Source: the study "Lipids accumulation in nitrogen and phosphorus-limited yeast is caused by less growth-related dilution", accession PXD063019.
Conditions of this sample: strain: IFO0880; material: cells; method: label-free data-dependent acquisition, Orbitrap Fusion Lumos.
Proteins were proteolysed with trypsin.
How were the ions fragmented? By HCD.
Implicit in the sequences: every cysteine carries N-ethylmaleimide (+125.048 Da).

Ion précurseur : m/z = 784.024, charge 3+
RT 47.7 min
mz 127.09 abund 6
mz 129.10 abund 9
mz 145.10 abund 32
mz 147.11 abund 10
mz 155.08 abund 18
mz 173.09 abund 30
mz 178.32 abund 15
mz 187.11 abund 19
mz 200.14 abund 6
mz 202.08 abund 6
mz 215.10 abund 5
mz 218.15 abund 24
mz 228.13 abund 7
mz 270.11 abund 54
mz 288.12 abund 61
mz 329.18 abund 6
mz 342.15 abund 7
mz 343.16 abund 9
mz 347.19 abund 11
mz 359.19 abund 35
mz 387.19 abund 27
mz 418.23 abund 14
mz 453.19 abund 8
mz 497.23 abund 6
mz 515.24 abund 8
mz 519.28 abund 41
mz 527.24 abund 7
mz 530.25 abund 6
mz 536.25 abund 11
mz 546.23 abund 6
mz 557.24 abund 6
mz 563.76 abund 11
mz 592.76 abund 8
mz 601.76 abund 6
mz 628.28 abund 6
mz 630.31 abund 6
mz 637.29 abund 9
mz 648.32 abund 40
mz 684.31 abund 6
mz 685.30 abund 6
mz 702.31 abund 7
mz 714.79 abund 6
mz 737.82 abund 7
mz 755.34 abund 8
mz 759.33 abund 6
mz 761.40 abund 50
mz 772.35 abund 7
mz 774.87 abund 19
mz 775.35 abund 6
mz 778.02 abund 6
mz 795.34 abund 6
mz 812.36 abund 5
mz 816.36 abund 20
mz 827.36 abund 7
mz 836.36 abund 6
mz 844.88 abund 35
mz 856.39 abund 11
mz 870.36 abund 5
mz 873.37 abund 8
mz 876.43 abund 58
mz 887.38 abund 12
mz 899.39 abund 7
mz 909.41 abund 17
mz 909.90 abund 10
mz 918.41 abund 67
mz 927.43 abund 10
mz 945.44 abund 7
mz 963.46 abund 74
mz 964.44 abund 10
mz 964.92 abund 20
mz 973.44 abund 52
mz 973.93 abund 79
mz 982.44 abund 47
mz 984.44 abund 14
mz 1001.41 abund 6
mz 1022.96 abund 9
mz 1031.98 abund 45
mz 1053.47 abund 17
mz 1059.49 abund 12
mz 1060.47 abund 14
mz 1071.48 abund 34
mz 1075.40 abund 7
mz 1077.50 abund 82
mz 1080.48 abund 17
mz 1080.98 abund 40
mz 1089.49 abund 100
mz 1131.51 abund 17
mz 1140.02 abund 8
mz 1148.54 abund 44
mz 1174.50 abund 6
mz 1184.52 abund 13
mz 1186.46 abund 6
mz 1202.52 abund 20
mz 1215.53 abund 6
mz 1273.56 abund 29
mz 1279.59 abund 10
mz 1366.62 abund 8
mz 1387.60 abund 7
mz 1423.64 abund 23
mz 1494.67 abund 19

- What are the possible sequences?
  {"ATDVQFGHAGSMANSDLETAEAK": "very strong"}

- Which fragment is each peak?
  129.10 → y1-H2O
145.10 → a2
147.11 → y1
155.08 → b2-H2O
173.09 → b2
187.11 → internal DV-CO
200.14 → y2-H2O
202.08 → internal NS
215.10 → internal DV
218.15 → y2
228.13 → internal VQ
270.11 → b3-H2O
288.12 → b3
329.18 → y3-H2O
342.15 → internal FGH
343.16 → internal DVQ
347.19 → y3
359.19 → a4
387.19 → b4
418.23 → y4
497.23 → b5-H2O
515.24 → b5
519.28 → y5
527.24 → b11-H2O^2
530.25 → y10-H2O^2
536.25 → b11^2
592.76 → b12-H2O^2
601.76 → b12^2
628.28 → b13-H2O^2
630.31 → y6-H2O
637.29 → b13^2
648.32 → y6
685.30 → b14-H2O^2
702.31 → b7-NH3
737.82 → b15^2
761.40 → y7
778.02 → p-H2O^3
795.34 → b16^2
816.36 → y16^2
836.36 → y17-NH3^2
844.88 → y17^2
856.39 → b8
876.43 → y8
909.90 → y18-NH3^2
918.41 → y18^2
927.43 → b9
945.44 → y9-H2O
963.46 → y9
973.44 → y19-H2O^2
973.93 → y19-NH3^2
982.44 → y19^2
1022.96 → y20-H2O^2
1031.98 → y20^2
1053.47 → b11-H2O
1059.49 → y10-H2O
1060.47 → y10-NH3
1071.48 → b11
1077.50 → y10
1080.48 → y21-H2O^2
1080.98 → y21-NH3^2
1089.49 → y21^2
1131.51 → y11-NH3
1140.02 → y22^2
1148.54 → y11
1184.52 → b12-H2O
1202.52 → b12
1273.56 → b13
1279.59 → y12
1366.62 → y13
1387.60 → b14
1423.64 → y14
1494.67 → y15

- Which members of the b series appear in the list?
  b2, b3, b4, b5, b8, b9, b11, b12, b13, b14, b15 and b16.

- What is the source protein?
  ATP citrate synthase (Rt10032_c10g4086, A0A511KI61, Rhodotorula toruloides), residues 818 to 840; the same sequence is also encoded elsewhere (other genes: 3).

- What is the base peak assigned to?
  m/z 1089.49 is due to y21^2, that is, the last 21 residues (DVQFGHAGSMANSDLETAEAK), charge 2+.

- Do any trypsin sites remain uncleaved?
  Zero.